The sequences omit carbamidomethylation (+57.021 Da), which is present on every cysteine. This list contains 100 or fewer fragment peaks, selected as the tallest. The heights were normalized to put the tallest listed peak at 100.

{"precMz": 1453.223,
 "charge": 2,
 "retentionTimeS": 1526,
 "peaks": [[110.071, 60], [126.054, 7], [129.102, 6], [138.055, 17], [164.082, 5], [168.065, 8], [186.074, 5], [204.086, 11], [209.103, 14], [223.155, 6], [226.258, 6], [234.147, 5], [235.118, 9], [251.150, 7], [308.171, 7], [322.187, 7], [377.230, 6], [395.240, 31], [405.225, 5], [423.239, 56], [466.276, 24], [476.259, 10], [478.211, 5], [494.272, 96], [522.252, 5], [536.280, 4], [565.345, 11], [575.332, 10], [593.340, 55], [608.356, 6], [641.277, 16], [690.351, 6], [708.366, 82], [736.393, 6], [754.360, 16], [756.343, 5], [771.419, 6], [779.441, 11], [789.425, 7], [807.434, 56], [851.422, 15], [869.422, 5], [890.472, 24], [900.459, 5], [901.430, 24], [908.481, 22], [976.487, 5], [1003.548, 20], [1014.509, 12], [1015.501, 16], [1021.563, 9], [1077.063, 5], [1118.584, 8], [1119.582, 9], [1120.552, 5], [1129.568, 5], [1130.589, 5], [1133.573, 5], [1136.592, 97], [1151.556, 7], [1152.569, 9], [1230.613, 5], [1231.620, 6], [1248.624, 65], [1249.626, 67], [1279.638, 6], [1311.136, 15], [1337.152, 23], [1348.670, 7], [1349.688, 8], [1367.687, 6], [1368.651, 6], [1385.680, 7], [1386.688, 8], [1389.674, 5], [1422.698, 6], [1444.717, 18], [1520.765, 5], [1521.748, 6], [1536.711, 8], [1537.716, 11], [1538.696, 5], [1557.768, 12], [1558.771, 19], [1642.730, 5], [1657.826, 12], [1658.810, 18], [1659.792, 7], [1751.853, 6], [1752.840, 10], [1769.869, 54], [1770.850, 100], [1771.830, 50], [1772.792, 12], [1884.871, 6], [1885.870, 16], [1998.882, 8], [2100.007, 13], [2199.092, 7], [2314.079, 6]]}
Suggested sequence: ATLHAVDVTLDPDTAHPHLFLYEDSK (firm)
Mods: none | Chemical formula: C131H197N33O42 | Calculated mass: 2904.4294 Da | Share of listed intensity explained: 65% | Protein match: Butyrophilin subfamily 1 member A1 (BTN1A1, Q13410) | Protein positions: 298-323
What each peak is: 1136.592 b11; 494.272 b5; 708.366 b7; 1249.626 y10 iso1; 1248.624 y10; 110.071 immonium H; 807.434 b8; 423.239 b4; 593.340 b6; 395.240 a4; 901.430 y7; 466.276 a5; 890.472 b9-H2O; 908.481 b9; 1003.548 b10-H2O; 1558.771 y13 iso1; 1444.717 precursor-NH3++; 641.277 y5; 754.360 y6; 209.103 int(HA); 1557.768 y13; 1014.509 y8; 1657.826 b16; 779.441 a8; 565.345 a6; 476.259 b5-H2O; 575.332 b6-H2O; 1021.563 b10; 1119.582 b11-H2O iso1; 235.118 int(HP); 1118.584 b11-H2O; 1386.688 y11 iso1; 322.187 int(LHA); 1348.670 b13; 1385.680 y11; 789.425 b8-H2O; 308.171 int(HAV); 251.150 int(LH); 1884.871 y16; 129.102 y1-H2O; 223.155 int(LH-CO); 1231.620 y10-H2O iso1; 608.356 int(PHLFL); 690.351 b7-H2O; 771.419 int(PHLFLY); 1368.651 y11-NH3; 1230.613 y10-H2O; 234.147 y2; 1520.765 b15; 478.211 y4; 405.225 b4-H2O

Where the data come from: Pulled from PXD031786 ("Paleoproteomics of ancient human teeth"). The sample was sourced from Homo sapiens. The digesting enzyme was trypsin. What were the spectra measured on? Orbitrap Exploris 480.